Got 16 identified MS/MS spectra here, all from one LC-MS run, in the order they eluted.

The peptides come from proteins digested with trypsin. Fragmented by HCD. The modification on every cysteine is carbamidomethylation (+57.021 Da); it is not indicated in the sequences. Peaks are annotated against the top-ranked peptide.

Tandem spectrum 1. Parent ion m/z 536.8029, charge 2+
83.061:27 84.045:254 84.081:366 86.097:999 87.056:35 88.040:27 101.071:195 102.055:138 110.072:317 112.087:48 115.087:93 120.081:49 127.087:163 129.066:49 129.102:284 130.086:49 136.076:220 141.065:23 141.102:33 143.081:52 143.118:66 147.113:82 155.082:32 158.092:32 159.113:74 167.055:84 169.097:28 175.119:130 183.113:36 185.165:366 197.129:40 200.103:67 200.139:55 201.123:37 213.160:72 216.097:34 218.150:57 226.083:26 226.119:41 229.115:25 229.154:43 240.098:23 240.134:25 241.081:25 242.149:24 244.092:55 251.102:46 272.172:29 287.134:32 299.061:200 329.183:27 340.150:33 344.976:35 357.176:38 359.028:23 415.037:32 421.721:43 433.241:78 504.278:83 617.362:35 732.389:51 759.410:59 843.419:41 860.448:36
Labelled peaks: y1 +K (147.113), y2 +A (218.150), y4 +SQ (433.241), y5 +A (504.278), y6 +I (617.362), y7 +D (732.389), y8 +Q (860.448), b2 +VI (213.160), y1-H2O (129.102), y1-NH3 (130.086), y2-H2O (200.139), y2-NH3 (201.123), y3-NH3 (329.183), y8-NH3 (843.419), y8-H2O^2 (421.721), a2 (185.165), int ASQ (287.134), int IQD (357.176), immonium Q-NH3 (84.045), immonium K-NH3 (84.081), immonium L/I (86.097), immonium D (88.040), immonium Q (101.071)
Sequence: VIQDIASQAK
Est. probability: 99%
Modified residues: none | Calculated monoisotopic mass: 1071.5924 Da | Measured neutral mass: 1071.591 Da

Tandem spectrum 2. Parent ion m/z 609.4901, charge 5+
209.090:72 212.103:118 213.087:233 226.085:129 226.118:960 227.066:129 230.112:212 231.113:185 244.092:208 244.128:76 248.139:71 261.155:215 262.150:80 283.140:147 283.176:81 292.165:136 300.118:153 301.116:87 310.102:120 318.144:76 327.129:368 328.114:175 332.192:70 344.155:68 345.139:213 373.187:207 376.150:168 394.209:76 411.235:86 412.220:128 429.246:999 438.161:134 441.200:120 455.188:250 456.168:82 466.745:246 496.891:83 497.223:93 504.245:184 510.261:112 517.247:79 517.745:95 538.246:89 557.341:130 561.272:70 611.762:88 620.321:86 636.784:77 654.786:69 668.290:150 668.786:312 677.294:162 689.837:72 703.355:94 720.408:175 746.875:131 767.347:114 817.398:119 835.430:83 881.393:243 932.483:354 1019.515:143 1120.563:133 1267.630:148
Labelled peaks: y2 +NK (261.155), y3 +A (332.192), y4 +P (429.246), y5 +K (557.341), y6 +Y (720.408), y7 +D (835.430), y8 +P (932.483), y8^2 (466.745), y9 +S (1019.515), y9^2 (510.261), y10 +T (1120.563), y11 +F (1267.630), y13^2 +PQ (746.875), b2 +QD (244.092), b3 +T (345.139), b12^2 (677.294), y2-NH3 (244.128), y4-H2O (411.235), y4-NH3 (412.220), y12-NH3^2 (689.837), b2-H2O (226.085), b2-NH3 (227.066), b3-H2O (327.129), b3-NH3 (328.114), b4-H2O (455.188), b4-NH3 (456.168), b10-NH3^2 (538.246), b11-NH3^2 (611.762), b12-H2O^2 (668.290), b12-NH3^2 (668.786), b14-H2O^2 (767.347), int NP (212.103), int PD (213.087), int QP (226.118), int TQ (230.112), int QPG (283.140), int PGK (283.176), int YK (292.165), int SPD (300.118), int PQF (373.187), int PDY (376.150), int PDYK (504.245)
Sequence: QDTQPGKEHAM(ox)NPTPQFTSPDYKPANK
Est. probability: 98%
Modified residues: oxidation on M11 | Calculated monoisotopic mass: 3042.4141 Da | Measured neutral mass: 3042.414 Da

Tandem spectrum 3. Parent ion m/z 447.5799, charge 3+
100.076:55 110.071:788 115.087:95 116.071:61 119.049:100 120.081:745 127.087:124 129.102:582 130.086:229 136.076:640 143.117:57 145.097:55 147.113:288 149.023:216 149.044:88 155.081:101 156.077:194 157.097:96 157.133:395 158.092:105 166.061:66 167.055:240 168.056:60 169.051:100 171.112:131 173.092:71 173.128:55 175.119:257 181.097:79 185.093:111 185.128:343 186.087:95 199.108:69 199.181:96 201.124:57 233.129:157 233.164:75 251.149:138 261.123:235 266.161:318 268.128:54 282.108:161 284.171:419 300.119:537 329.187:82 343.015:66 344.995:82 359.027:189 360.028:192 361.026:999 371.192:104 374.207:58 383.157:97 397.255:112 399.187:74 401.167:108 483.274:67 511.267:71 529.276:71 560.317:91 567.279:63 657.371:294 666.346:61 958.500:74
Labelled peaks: y1 +K (147.113), y2 +H (284.171), y3 +I (397.255), y4 +Y (560.317), y5 +P (657.371), y5^2 (329.187), y8 +SDV (958.500), b2 +LA (185.128), y1-H2O (129.102), y1-NH3 (130.086), y2-H2O (266.161), b6-H2O (567.279), b7-H2O (666.346), a2 (157.133), int PSD-H2O (282.108), int PSD (300.119), int PYI (374.207), int PSDV (399.187), int TPSD (401.167), int PYIH (511.267), immonium H (110.071), immonium Y (136.076)
Sequence: LATPSDVPYIHK
Est. probability: 99%
Modified residues: none | Calculated monoisotopic mass: 1339.7136 Da | Measured neutral mass: 1339.718 Da

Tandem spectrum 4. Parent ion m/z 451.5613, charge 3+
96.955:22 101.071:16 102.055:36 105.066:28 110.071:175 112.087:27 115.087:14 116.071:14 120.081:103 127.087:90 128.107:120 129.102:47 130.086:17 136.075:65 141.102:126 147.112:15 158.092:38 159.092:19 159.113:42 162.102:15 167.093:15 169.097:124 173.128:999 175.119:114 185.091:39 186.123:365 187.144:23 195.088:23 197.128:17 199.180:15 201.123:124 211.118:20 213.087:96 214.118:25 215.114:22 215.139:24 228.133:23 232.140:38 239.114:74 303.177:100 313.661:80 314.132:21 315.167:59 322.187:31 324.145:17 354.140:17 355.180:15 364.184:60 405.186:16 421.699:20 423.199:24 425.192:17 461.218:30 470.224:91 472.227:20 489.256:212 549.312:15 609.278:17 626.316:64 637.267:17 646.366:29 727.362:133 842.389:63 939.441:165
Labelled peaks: y1 +R (175.119), y2 +G (232.140), y3 +A (303.177), y4 +W (489.256), y5^2 +H (313.661), y6^2 +T (364.184), y7 +D (842.389), y7^2 (421.699), y8 +P (939.441), y8^2 (470.224), b2 +SI (201.123), b3 +N (315.167), b6 +VPD (626.316), b7 +T (727.362), y1-NH3 (158.092), y2-NH3 (215.114), y4-NH3 (472.227), y6-H2O^2 (355.180), y8-H2O^2 (461.218), a2 (173.128), int PD-CO (185.091), int NV-CO (186.123), int VP (197.128), int TH-CO (211.118), int PD (213.087), int NV (214.118), int IN (228.133), int TH (239.114), int PDT (314.132), int HW (324.145), int DTH (354.140), int THW (425.192), int PDTHW (637.267), immonium H (110.071), immonium R-NH3 (112.087), immonium W (159.092)
Sequence: SINVPDTHWAGR
Est. probability: 99%
Modified residues: none | Calculated monoisotopic mass: 1351.6633 Da | Measured neutral mass: 1351.662 Da

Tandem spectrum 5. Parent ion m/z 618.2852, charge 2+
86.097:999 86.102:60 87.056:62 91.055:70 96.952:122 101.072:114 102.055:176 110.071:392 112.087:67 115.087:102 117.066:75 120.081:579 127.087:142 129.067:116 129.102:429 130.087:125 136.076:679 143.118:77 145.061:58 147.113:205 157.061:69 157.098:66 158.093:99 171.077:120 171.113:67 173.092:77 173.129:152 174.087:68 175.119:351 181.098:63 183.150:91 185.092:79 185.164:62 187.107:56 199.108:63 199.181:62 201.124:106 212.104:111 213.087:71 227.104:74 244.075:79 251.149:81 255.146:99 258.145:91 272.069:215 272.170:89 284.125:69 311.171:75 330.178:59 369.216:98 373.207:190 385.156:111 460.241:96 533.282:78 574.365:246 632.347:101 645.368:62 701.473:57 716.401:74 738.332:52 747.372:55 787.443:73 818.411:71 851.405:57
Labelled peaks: y1 +K (147.113), y3 +PE (373.207), y4 +S (460.241), y6 +YD (738.332), y7 +I (851.405), b2 +(pyro)-QC (272.069), b3 +L (385.156), y1-H2O (129.102), y1-NH3 (130.087), y2-H2O (258.145), a2 (244.075), immonium L/I (86.097), immonium Q (101.072), immonium E (102.055), immonium Y (136.076)
Sequence: (pyro)-QCLIYDSPEK
Est. probability: 99%
Modified residues: cyclisation to pyroglutamate on the N-terminus | Calculated monoisotopic mass: 1234.5540 Da | Measured neutral mass: 1234.556 Da

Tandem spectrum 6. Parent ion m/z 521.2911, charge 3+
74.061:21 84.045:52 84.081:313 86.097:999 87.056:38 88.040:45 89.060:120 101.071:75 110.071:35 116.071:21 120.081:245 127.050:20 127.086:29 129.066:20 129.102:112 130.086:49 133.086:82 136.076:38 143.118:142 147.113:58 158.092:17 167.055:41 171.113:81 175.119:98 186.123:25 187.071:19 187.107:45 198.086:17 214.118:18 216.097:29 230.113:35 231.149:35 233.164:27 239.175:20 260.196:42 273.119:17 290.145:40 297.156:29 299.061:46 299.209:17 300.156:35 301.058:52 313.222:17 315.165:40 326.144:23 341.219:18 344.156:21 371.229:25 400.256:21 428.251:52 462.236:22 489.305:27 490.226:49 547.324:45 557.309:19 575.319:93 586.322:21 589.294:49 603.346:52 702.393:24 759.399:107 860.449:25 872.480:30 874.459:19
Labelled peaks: y1 +K (147.113), y1^2 (74.061), y2 +L (260.196), y4 +TQ (489.305), y5 +N (603.346), y8 +GDV (874.459), b2 +KG (186.123), b3 +E (315.165), b4 +L (428.251), b5 +F (575.319), b8 +LGD (860.449), y1-H2O (129.102), y1-NH3 (130.086), y3-NH3 (371.229), y5-NH3 (586.322), b3-H2O (297.156), b5-H2O (557.309), a4 (400.256), a5 (547.324), int GE (187.071), int NT-H2O (198.086), int VN (214.118), int NT (216.097), int TQ (230.113), int GEL (300.156), int NTQ-H2O (326.144), int NTQ (344.156), immonium E-H2O (84.045), immonium K-NH3 (84.081), immonium L/I (86.097), immonium N (87.056), immonium D (88.040), immonium Q (101.071), immonium F (120.081)
Sequence: KGELFLGDVNTQLK
Est. probability: 99%
Modified residues: none | Calculated monoisotopic mass: 1560.8512 Da | Measured neutral mass: 1560.851 Da
Apparently also in the isolation window: GIIGLVAEDR (2+, m/z 521.80): b2 (171.113), y1 (175.119), y2 (290.145), b4 (341.219), y4 (490.226), y5 (589.294), y7 (759.399), y8 (872.480)

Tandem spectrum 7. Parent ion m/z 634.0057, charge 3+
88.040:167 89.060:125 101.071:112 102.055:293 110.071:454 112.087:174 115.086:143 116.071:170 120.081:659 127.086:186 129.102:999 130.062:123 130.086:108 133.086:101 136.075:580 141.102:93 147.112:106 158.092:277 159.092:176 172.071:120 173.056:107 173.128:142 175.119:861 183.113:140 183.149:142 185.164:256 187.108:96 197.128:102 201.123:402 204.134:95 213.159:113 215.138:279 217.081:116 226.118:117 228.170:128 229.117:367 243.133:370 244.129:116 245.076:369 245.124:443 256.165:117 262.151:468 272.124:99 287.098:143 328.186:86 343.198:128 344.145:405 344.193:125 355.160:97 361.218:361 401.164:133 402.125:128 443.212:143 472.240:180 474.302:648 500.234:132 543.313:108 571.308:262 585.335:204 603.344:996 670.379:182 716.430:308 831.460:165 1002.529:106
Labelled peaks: y1 +R (175.119), y2 +S (262.151), y3 +V (361.218), y4 +L (474.302), y5 +E (603.344), y6 +I (716.430), y7 +D (831.460), y9 +GN (1002.529), b2 +VK (228.170), b3 +D (343.198), b4 +E (472.240), b5 +V (571.308), b6 +V (670.379), y1-NH3 (158.092), y2-NH3 (245.124), y3-NH3 (344.193), y5-H2O (585.335), a5 (543.313), int DGN (287.098), int EVV (328.186), int DEV (344.145), int DGND (402.125), int DEVV (443.212), immonium D (88.040), immonium E (102.055), immonium R-NH3 (112.087)
Sequence: VKDEVVLDGNDIELVSR
Est. probability: 99%
Modified residues: none | Calculated monoisotopic mass: 1898.9949 Da | Measured neutral mass: 1898.995 Da

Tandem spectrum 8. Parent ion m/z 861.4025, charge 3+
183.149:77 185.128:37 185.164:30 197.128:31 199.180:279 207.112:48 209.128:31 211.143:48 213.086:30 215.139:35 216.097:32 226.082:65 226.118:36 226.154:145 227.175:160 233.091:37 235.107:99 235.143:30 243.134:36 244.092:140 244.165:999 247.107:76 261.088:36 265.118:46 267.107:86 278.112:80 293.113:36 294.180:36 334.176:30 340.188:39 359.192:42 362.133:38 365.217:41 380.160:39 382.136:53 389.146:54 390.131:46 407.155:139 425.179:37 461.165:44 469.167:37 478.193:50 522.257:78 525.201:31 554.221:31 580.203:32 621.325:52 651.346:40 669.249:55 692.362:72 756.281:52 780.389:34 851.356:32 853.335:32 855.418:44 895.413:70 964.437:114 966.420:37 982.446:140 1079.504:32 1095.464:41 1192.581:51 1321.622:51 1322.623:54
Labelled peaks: y2 +PK (244.165), y3 +D (359.192), y4 +Y (522.257), y5 +V (621.325), y6 +A (692.362), y7 +Y (855.418), y16^2 (966.420), b2 +II (227.175), b6 (651.346), b7 +E (780.389), b8 +D (895.413), b9 +S (982.446), b10 +P (1079.504), b11 +L (1192.581), b12 +E (1321.622), y2-H2O (226.154), b9-H2O (964.437), a2 (199.180), int PL-CO (183.149), int IA (185.128), int YA-CO (207.112), int PL (211.143), int DP (213.086), int LE-CO (215.139), int NE-CO (216.097), int NE-H2O (226.082), int YA (235.107), int LE (243.134), int NE (244.092), int EY-CO (265.118), int EH (267.107), int YN (278.112), int EY (293.113), int YAV (334.176), int PLE (340.188), int HED (382.136), int EYN-H2O (389.146), int EYN (407.155), int ASEH (425.179), int HEDS (469.167), int NEYA (478.193), b12 isotope (1322.623)
Sequence: IIASEHEDSPLEYNEYAVYDPK
Est. probability: 99%
Modified residues: none | Calculated monoisotopic mass: 2581.1860 Da | Measured neutral mass: 2581.186 Da

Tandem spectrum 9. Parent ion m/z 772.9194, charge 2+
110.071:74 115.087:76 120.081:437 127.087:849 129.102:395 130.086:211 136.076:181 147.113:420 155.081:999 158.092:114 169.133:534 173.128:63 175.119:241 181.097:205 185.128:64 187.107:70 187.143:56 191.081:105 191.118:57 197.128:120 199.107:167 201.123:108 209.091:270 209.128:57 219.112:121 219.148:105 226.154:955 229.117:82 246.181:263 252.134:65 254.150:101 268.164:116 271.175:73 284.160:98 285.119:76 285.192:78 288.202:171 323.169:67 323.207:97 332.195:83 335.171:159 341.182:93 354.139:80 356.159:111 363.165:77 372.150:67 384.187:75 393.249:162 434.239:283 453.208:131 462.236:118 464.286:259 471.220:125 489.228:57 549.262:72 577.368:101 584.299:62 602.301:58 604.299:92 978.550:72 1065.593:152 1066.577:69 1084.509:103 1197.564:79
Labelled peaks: y1 +K (147.113), y2 +V (246.181), y3 +F (393.249), y4 +A (464.286), y5 +I (577.368), y11 (1065.593), y1-H2O (129.102), y1-NH3 (130.086), b2-H2O (209.091), b4-H2O (363.165), b5-H2O (462.236), b6-H2O (549.262), a2 (199.107), int PGP (252.134), int GPV (254.150), int PVS (284.160), int IAF (332.195), int GPVS (341.182), immonium F (120.081)
Sequence: EPGPVSGGSTVIAFVK
Est. probability: 90%
Modified residues: none | Calculated monoisotopic mass: 1543.8246 Da | Measured neutral mass: 1543.824 Da

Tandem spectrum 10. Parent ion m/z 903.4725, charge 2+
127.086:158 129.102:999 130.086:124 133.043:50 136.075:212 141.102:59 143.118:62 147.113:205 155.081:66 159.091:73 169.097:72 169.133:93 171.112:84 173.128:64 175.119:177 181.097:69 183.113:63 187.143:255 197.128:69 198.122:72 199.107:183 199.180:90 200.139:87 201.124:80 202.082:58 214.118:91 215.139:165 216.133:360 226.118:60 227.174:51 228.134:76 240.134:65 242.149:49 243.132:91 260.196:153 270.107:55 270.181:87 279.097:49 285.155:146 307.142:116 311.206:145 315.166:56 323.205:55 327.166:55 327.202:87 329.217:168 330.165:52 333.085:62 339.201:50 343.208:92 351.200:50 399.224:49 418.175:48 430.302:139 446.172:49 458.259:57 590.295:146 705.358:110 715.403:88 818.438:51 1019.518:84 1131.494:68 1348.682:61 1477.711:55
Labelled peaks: y1 +K (147.113), y2 +L (260.196), y4 +GI (430.302), y6 +CD (705.358), y7 +I (818.438), y9 +SN (1019.518), y12 +SEL (1348.682), y13 +E (1477.711), b2 +SK (216.133), b3 +I (329.217), b4 +E (458.259), y1-H2O (129.102), y1-NH3 (130.086), b2-H2O (198.122), b2-NH3 (199.107), b3-H2O (311.206), int LSN (315.166), int IES (330.165), int CDG (333.085), int DGIL (399.224), int ICDG (446.172), immonium C(cam) (133.043)
Sequence: SKIESELSNICDGILK
Est. probability: 99%
Modified residues: only the fixed ones | Calculated monoisotopic mass: 1804.9241 Da | Measured neutral mass: 1804.930 Da

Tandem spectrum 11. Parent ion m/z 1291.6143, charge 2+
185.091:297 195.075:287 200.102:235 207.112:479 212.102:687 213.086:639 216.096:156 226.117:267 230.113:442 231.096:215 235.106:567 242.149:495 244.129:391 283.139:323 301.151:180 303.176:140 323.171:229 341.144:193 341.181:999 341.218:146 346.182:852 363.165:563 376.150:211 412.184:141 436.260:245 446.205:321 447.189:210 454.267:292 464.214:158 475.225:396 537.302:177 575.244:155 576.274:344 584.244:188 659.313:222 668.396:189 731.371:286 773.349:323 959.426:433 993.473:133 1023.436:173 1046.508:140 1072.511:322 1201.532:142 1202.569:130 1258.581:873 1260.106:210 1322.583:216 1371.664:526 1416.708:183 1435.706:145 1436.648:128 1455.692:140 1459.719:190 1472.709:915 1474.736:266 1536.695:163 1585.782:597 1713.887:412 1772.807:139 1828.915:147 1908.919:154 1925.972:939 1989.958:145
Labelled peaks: y3 +GNR (346.182), y4 +E (475.225), y5 +T (576.274), y8 +WNM(ox) (1023.436), y11 +GEI (1322.583), y13 +TL (1536.695), y17 (1989.958), b2 +YA (235.106), b3 +Q (363.165), b4 +T (464.214), b9 (1046.508), y6-CH4SO (659.313), y7-CH4SO (773.349), y8-CH4SO (959.426), y9-CH4SO (1072.511), y11-CH4SO (1258.581), y12-CH4SO (1371.664), y13-CH4SO (1472.709), y14-CH4SO (1585.782), y15-CH4SO (1713.887), y16-CH4SO (1828.915), y17-CH4SO (1925.972), b4-H2O (446.205), b4-NH3 (447.189), b5-H2O (575.244), a2 (207.112), int AQT-H2O (283.139), int AQT (301.151), int PDK (341.181), int PDKL (454.267), int PDKLTL (668.396)
Sequence: YAQTEPDKLTLGEIWNM(ox)TEGNR
Est. probability: 90%
Modified residues: oxidation on M17 | Calculated monoisotopic mass: 2581.2119 Da | Measured neutral mass: 2581.214 Da

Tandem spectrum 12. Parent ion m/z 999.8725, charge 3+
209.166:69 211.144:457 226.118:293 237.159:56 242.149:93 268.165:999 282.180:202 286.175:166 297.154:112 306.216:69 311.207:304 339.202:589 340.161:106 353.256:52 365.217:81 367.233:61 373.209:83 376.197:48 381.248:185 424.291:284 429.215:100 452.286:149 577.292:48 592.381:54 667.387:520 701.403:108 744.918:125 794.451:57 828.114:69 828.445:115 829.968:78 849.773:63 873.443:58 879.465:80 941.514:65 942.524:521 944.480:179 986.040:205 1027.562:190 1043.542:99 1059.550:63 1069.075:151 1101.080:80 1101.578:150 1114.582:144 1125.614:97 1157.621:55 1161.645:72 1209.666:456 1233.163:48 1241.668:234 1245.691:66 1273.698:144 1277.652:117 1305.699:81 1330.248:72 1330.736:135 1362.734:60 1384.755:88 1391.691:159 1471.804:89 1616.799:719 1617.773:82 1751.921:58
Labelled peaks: y5 (667.387), y7 +PD (879.465), y12^2 (701.403), y13^2 +S (744.918), y14^2 +V (794.451), y15^2 +A (829.968), y17^2 +PQ (942.524), y18^2 +S (986.040), y19^2 +M(ox) (1059.550), b2 +LP (211.144), b4 +LG (381.248), b5 +A (452.286), y12-NH3 (1384.755), y13-NH3 (1471.804), y19-CH4SO^2 (1027.562), b3-H2O (306.216), a4 (353.256), a5 (424.291), int GAP (226.118), int LGA (242.149), int PLG (268.165), int PAL (282.180), int PQA (297.154), int PLGA (339.202), int PGLV (367.233), int PALM(ox) (429.215)
Sequence: LPLGAPALM(ox)M(ox)SPQAVSPGLVRPDLLHER
Est. probability: 90%
Modified residues: oxidation on M9 and oxidation on M10 | Calculated monoisotopic mass: 2996.5940 Da | Measured neutral mass: 2996.596 Da

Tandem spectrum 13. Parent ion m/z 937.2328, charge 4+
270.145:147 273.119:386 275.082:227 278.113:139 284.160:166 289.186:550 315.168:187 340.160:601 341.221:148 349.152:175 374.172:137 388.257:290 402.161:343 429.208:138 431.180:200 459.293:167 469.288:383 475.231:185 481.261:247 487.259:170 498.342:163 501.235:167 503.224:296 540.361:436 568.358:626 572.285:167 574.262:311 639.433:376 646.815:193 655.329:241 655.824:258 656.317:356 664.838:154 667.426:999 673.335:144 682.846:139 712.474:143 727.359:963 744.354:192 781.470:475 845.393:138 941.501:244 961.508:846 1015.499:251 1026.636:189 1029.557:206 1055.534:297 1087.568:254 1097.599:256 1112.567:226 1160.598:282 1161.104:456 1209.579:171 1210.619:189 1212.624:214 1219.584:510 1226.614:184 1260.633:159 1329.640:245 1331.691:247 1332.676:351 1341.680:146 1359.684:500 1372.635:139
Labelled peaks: y3 +AAK (289.186), y4 +V (388.257), y5 +A (459.293), y9 (961.508), y9^2 (481.261), y20^2 (1029.557), y22^2 +FD (1160.598), b4 (469.288), b5 +V (568.358), b6 +V (667.426), b7 +N (781.470), b8 +C (941.501), b9 +N (1055.534), b10 +G (1112.567), b11 +N (1226.614), b11-NH3 (1209.579), b12-H2O^2 (655.329), b12-NH3^2 (655.824), a5 (540.361), a6 (639.433), int GNT (273.119), int NTV (315.168), int PQN (340.160), int LQV (341.221), int NYA (349.152), int PQNY (503.224), int PQNYA (574.262), int PQNYAV (673.335), y22^2 isotope (1161.104)
Sequence: ARLQVVNCNGNTVFDGELEAGRALTVPQNYAVAAK
Est. probability: 90%
Modified residues: only the fixed ones | Calculated monoisotopic mass: 3744.9006 Da | Measured neutral mass: 3744.902 Da

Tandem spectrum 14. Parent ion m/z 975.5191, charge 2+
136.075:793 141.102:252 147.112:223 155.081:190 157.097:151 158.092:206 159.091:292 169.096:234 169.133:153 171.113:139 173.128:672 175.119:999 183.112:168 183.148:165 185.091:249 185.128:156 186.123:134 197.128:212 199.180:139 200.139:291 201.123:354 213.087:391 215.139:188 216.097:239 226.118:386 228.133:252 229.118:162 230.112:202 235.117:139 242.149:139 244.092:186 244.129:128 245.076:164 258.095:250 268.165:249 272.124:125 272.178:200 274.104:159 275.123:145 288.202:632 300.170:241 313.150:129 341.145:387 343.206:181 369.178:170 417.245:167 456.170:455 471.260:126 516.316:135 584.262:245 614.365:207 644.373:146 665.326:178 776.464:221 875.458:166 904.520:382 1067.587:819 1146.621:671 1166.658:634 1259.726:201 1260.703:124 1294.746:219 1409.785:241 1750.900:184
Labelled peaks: y1 +R (175.119), y2 +I (288.202), y3 +E (417.245), y4 +V (516.316), y6 +FI (776.464), y7 +Q (904.520), y8 +Y (1067.587), y9 +V (1166.658), y10 +K (1294.746), y11 +D (1409.785), y14^2 +PDQ (875.458), b2 +SI (201.123), y1-NH3 (158.092), b2-H2O (183.112), a2 (173.128), int PDQ (341.145), int PDQD (456.170), int PDQDK (584.262), immonium Y (136.075)
Sequence: SIPDQDKVYQFIVEIR
Est. probability: 99%
Modified residues: none | Calculated monoisotopic mass: 1949.0258 Da | Measured neutral mass: 1949.024 Da

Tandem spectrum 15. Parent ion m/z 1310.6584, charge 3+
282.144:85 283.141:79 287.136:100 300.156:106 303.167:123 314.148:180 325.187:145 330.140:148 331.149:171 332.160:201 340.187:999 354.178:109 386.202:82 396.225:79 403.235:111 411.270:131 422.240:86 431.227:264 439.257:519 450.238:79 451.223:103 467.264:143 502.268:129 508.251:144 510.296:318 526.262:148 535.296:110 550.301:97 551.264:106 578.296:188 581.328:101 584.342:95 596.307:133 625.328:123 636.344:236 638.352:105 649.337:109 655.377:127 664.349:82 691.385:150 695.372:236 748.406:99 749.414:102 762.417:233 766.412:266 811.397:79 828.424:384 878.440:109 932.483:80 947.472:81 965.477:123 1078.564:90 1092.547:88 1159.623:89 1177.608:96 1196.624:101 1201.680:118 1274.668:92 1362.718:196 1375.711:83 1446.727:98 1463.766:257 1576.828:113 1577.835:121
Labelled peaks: y3 +VNA (303.167), y9 (828.424), y10 +H (965.477), y11 +L (1078.564), y14 +GQV (1362.718), y15 +T (1463.766), b4 (354.178), b5 +I (467.264), b6 +E (596.307), b7 +V (695.372), b8 +A (766.412), b12 (1196.624), y9-NH3 (811.397), y10-H2O (947.472), y12-H2O (1159.623), y15-NH3 (1446.727), b5-NH3 (450.238), b6-H2O (578.296), b8-H2O (748.406), b10-H2O (932.483), int EVA-H2O (282.144), int GQP (283.141), int TGQ (287.136), int EVA (300.156), int SNQ (330.140), int PSF (332.160), int PIE (340.187), int LASN (386.202), int GQPI (396.225), int PIEV (439.257), int SSYI (451.223), int PIEVA (510.296), int PNGGTV (526.262), int PSFVFL (691.385)
Sequence: AGQPIEVAPSFVFLASNQCSSYITGQVLHPNGGTVVNA
Est. probability: 90%
Modified residues: only the fixed ones | Calculated monoisotopic mass: 3928.9418 Da | Measured neutral mass: 3928.953 Da

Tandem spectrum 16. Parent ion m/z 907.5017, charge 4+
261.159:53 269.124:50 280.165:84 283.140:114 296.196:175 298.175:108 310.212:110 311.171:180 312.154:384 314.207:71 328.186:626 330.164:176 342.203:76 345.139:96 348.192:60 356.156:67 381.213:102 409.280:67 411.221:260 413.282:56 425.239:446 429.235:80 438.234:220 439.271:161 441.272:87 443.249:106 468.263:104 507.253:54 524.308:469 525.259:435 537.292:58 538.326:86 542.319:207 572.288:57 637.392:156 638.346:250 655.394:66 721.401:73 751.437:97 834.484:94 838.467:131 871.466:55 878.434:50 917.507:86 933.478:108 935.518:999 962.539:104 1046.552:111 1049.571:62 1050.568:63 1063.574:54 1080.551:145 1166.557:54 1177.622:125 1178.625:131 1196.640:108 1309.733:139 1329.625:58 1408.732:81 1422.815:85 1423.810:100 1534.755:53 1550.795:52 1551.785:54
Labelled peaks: y3 +FSK (381.213), y4 +G (438.234), y5 +S (525.259), y6 +L (638.346), y7 +L (751.437), y8 +S (838.467), y9 +P (935.518), y9^2 (468.263), y10 +Q (1063.574), y11 +N (1177.622), y15 (1550.795), b3 +VLD (328.186), b4 +L (441.272), b5 +T (542.319), b6 +I (655.394), y5-H2O (507.253), y8-NH3^2 (411.221), y9-H2O (917.507), y10-NH3 (1046.552), b5-H2O (524.308), b6-H2O (637.392), b10-H2O^2 (538.326), int FL (261.159), int PSL-H2O (280.165), int PGQ (283.140), int LLS-H2O (296.196), int PSL (298.175), int IPV (310.212), int PVN (311.171), int DLT-H2O (312.154), int LLS (314.207), int DLT (330.164), int LDL (342.203), int SFL (348.192), int LDLT (443.249), y11 isotope (1178.625)
Sequence: VLDLTIPVNKPGQLQSFLLSGTQNQPSLLSGFSK
Est. probability: 90%
Modified residues: none | Calculated monoisotopic mass: 3625.9719 Da | Measured neutral mass: 3625.978 Da